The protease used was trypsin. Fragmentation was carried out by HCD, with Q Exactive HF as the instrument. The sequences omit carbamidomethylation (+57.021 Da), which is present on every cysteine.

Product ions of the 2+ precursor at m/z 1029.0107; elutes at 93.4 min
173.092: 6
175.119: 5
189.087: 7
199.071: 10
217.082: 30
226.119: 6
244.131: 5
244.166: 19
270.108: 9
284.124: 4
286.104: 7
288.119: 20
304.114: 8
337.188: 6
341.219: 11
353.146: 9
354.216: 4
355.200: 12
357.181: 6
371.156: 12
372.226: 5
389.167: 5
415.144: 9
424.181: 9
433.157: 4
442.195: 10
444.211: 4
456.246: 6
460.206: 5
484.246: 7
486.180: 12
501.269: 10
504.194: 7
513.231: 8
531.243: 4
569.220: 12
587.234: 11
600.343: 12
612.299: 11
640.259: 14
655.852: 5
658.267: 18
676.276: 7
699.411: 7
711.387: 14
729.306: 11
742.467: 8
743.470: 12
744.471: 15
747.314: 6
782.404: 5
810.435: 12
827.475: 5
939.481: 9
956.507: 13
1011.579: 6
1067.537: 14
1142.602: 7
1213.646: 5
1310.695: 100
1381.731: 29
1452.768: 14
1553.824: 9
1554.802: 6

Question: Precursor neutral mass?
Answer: Mass (neutral) 2056.007 Da, computed as (m/z − 1.00728) × 2.

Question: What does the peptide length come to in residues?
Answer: Peptide length = 20 residues.

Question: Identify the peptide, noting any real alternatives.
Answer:
* SESEATAAPASVEQVVEQPK (prob. 0.99)

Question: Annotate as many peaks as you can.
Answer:
m/z 173.092: AT internal
m/z 189.087: a_2+
m/z 199.071: b_2-H2O+
m/z 217.082: b_2+
m/z 226.119: QP internal
m/z 244.131: ATA internal
m/z 244.166: y_2+
m/z 270.108: SEA-H2O internal
m/z 286.104: b_3-H2O+
m/z 288.119: SEA internal
m/z 304.114: b_3+
m/z 354.216: y_3-H2O+
m/z 355.200: y_3-NH3+
m/z 372.226: y_3+
m/z 389.167: SEAT internal
m/z 415.144: b_4-H2O+
m/z 433.157: b_4+
m/z 444.211: SVEQ internal
m/z 456.246: VEQV internal
m/z 484.246: y_4-NH3+
m/z 486.180: b_5-H2O+
m/z 501.269: y_4+
m/z 504.194: b_5+
m/z 587.234: b_6-H2O+
m/z 600.343: y_5+
m/z 612.299: PASVEQ internal
m/z 655.852: y_12++
m/z 658.267: b_7-H2O+
m/z 676.276: b_7+
m/z 699.411: y_6+
m/z 729.306: b_8-H2O+
m/z 747.314: b_8+
m/z 810.435: y_7-NH3+
m/z 827.475: y_7+
m/z 939.481: y_8-NH3+
m/z 956.507: y_8+
m/z 1142.602: y_10+
m/z 1213.646: y_11+
m/z 1310.695: y_12+
m/z 1381.731: y_13+
m/z 1452.768: y_14+
m/z 1553.824: y_15+

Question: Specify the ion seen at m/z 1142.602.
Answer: The peak at m/z 1142.602 comes from y_10+, that is, the last 10 residues (SVEQVVEQPK), charge 1+.

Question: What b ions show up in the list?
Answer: b2, b3, b4, b5, b7 and b8.

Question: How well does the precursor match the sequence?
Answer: Calculation gives m/z 1029.0053, hence an error of +5.2 ppm.